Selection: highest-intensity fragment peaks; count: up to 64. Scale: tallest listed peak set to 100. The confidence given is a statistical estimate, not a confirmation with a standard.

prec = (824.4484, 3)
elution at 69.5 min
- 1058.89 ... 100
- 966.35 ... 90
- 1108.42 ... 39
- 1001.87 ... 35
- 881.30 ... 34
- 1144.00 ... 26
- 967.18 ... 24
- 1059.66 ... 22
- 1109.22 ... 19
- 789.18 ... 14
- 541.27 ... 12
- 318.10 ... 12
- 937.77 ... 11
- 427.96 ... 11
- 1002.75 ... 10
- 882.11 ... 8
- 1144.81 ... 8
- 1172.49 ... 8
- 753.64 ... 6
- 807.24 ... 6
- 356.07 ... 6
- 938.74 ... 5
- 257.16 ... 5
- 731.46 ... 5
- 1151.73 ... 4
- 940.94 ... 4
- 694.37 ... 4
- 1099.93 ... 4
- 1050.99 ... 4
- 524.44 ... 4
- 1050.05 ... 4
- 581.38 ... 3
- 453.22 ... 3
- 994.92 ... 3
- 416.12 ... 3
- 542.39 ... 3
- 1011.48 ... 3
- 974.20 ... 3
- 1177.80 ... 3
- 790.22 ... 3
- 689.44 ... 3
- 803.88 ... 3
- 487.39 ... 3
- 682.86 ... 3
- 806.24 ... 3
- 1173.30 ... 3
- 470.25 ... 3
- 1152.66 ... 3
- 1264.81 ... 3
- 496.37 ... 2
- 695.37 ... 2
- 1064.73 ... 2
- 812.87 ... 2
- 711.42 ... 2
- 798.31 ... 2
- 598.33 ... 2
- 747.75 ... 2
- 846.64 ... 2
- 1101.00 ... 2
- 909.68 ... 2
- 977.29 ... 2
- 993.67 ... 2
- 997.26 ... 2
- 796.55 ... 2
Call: [Carbamidomethyl]-AGAVNAGLLAAQILSAFDEDLARK [80%]
Precursor neutral mass: 2470.323 Da
What each peak is: 257.16 [b3], 453.22 [b5-NH3], 470.25 [b5], 487.39 [y4], 541.27 [b6], 542.39 [b6 13C], 598.33 [b7], 689.44 [y12^2], 694.37 [b8-NH3], 695.37 [b8-NH3 13C], 711.42 [b8], 731.46 [y6], 753.64 [y13^2], 789.18 [y14^2], 846.64 [y7], 881.30 [y16^2], 937.77 [y17^2], 966.35 [y18^2], 1001.87 [y19^2], 1058.89 [y20^2], 1064.73 [y9], 1108.42 [y21^2], 1144.00 [y22^2], 1151.73 [y10], 1152.66 [y10 13C], 1264.81 [y11]

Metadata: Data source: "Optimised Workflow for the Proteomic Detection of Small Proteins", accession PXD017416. Organism(s): Bacillus subtilis subsp. subtilis str. 168. Sample details: strain: 168 trp+; material: cells (intracellular proteins); extract: Lys-C digest; method: LTQ Orbitrap Elite, CID. The peptide ions were fragmented by CID. Expect fragment mass errors of up to 0.5 m/z.